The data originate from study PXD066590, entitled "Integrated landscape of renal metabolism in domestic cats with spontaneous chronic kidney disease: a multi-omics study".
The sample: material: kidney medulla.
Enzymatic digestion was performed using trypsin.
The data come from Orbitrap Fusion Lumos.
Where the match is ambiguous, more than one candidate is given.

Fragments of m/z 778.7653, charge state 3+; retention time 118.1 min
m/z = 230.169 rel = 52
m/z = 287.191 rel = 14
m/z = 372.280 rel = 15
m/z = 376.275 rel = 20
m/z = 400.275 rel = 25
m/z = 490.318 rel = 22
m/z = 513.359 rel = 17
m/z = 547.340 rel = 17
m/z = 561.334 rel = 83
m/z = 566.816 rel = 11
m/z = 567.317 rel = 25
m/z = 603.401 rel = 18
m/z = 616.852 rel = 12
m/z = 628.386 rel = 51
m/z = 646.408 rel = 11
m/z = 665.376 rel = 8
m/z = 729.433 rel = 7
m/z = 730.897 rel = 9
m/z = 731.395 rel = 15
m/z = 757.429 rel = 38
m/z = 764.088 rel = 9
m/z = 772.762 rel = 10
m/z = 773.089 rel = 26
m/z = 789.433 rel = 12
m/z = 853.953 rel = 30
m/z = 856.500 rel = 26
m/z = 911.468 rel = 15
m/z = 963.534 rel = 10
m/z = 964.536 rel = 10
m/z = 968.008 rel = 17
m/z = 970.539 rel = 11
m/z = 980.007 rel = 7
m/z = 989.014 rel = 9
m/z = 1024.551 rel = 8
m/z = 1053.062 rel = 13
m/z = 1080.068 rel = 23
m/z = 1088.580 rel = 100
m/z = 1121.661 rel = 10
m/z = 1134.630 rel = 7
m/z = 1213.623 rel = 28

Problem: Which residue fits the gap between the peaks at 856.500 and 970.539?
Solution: Subtraction gives 114.039, which matches the residue mass of asparagine (N) (114.043).

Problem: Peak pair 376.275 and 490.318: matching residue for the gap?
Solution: Observed difference: 114.043. Matching residue: asparagine (N). Residue mass: 114.043.

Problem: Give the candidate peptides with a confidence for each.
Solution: (+229.16)-GLIDEVNQDFTNRINK(+229.16) (0.99)

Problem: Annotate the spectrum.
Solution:
tag ion	230.17
b1	287.19
a2	372.28
y1	376.28
b2	400.28
y2	490.32
b3	513.36
y7^2+	561.33
y3	603.40
b4	628.39
a5	729.43
y10-H2O^2+	730.90
y10-H2O^2+ M+1	731.40
b5	757.43
precursor-H2O^3+	772.76
precursor-NH3^3+	773.09
y11^2+	789.43
y12^2+	853.95
b6	856.50
y13^2+	911.47
y14^2+	968.01
b7	970.54
b15^2+	980.01
y15^2+	1024.55
y7	1121.66
b9	1213.62

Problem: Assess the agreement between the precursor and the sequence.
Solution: With a calculated m/z of 778.7654, the error comes to -0.2 ppm.

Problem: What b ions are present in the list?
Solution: b1, b2, b3, b4, b5, b6, b7, b9 and b15.

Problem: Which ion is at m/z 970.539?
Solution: That's b7 at m/z 970.539, in other words the first 7 residues (GLIDEVN), charge 1+.

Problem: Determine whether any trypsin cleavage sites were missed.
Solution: Missed cleavage count: 1; located after R13.